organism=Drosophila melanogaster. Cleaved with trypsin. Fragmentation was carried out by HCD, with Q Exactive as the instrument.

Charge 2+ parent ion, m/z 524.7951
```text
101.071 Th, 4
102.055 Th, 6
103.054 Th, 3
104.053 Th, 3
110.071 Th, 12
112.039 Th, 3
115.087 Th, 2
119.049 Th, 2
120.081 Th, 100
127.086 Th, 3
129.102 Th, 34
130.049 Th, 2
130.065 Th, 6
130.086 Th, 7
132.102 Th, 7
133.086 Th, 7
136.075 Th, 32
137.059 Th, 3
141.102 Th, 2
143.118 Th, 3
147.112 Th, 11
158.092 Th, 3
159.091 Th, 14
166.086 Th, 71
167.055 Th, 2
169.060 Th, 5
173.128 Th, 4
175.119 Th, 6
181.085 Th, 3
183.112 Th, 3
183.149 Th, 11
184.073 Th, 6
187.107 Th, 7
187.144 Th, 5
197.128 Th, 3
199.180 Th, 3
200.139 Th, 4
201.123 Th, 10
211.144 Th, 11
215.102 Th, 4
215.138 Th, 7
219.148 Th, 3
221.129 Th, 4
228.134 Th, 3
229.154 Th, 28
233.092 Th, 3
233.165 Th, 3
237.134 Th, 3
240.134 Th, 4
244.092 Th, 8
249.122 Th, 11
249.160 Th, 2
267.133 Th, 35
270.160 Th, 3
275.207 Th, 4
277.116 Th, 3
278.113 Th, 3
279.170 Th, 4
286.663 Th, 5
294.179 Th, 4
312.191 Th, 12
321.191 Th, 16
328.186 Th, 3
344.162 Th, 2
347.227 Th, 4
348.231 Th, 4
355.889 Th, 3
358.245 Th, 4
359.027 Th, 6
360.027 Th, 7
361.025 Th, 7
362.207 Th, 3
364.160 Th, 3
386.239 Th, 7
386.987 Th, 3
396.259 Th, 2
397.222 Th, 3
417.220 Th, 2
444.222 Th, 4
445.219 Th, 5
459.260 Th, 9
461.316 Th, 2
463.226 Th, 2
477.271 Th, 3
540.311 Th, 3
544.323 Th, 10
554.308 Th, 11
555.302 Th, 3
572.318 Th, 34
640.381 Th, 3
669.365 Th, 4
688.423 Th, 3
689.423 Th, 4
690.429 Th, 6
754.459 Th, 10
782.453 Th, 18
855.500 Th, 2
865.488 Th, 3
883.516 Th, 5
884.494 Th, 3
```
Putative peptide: KGSIWPLTF
Probability: 50%
Other candidates: KGSLWPLTF [50%]
Observed mass: 1047.576 Da
Ion assignments (best match):
120.081,immonium F
166.086,y(1)
267.133,y(2)
572.318,b(5)
782.453,b(7)
159.091,immonium W
312.191,int PLT
249.122,y(2)-H2O
554.308,b(5)-H2O
211.144,int PL
183.149,int PL-CO
201.123,int SI
544.323,a(5)
754.459,a(7)
459.260,y(4)-H2O
386.239,b(4)
215.138,int LT
286.663,b(5)++
187.144,int LT-CO
294.179,int PLT-H2O
173.128,int SI-CO
669.365,b(6)
444.222,int GSIW
358.245,a(4)
865.488,b(8)-H2O
397.222,int IWP
362.207,y(3)-H2O
477.271,y(4)
197.128,int LT-H2O
183.112,int SI-H2O